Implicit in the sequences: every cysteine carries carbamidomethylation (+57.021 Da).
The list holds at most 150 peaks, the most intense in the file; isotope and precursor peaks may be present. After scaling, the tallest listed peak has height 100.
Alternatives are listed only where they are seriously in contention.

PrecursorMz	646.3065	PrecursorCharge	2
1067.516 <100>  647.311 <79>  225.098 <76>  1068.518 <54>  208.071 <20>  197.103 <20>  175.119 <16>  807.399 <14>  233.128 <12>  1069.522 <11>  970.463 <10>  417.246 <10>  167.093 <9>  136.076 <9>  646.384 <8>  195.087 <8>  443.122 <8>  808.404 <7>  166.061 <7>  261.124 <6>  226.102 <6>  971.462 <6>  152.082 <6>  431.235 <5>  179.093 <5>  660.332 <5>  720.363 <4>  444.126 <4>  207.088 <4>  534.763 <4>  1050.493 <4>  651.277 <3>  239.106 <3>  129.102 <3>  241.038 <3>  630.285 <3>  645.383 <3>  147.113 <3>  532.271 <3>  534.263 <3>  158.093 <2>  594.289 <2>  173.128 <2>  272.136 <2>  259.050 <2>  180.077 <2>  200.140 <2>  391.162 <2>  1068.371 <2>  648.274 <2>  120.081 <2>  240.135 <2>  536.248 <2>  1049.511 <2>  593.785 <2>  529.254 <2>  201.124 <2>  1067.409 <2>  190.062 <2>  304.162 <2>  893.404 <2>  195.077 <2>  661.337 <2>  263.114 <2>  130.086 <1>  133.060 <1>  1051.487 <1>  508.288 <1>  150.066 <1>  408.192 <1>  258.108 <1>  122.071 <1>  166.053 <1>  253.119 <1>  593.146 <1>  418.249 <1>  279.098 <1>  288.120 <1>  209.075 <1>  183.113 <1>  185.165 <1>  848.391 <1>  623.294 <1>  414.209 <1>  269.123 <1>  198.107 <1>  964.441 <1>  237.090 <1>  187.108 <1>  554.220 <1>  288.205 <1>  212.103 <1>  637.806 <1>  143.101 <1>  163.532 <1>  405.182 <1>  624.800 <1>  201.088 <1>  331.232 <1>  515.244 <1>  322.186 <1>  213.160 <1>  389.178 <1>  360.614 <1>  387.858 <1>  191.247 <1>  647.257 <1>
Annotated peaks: 175.119: y1 +R, 304.162: y2 +E, 417.246: y3 +L, 532.271: y4 +D, 660.332: y5 +Q, 807.399: y6 +F, 970.463: y7 +Y, 1067.516: y8 +P, 534.263: y8++, 225.098: b2 +SH, 158.093: y1-NH3, 515.244: y4-NH3, 1049.511: y8-H2O, 1050.493: y8-NH3, 593.785: y9-H2O++, 207.088: b2-H2O, 197.103: a2, 233.128: internal PY-CO, 261.124: internal PY, 391.162: internal FQD, 408.192: internal PYF, 536.248: internal PYFQ, 554.220: internal YFQD, 651.277: internal PYFQD, 120.081: imm. F, 136.076: imm. Y, 198.107: a2 isotope, 226.102: b2 isotope, 418.249: y3 isotope, 594.289: y9-H2O++ isotope, 661.337: y5 isotope, 808.404: y6 isotope, 971.462: y7 isotope, 1051.487: y8-NH3 isotope, 1068.518: y8 isotope, 1069.522: y8 2nd isotope
Best hit: SHPYFQDLER
Confidence: very strong, 99%
Mods: none
Formula: C58H82N16O18
Precursor mass error: -0.7 ppm
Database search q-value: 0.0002
Stretches of unproven order: S1-H2

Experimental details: Organism(s): Homo sapiens. Experimental condition: strain: SMS-CTR; material: rhabdomyosarcoma cell line; genotype: HRAS Q61K mutant; extract: multiplexed kinase inhibitor bead enrichment. Proteins were proteolysed with trypsin. The mass spectrometer used was Q Exactive HF, with HCD as the fragmentation method.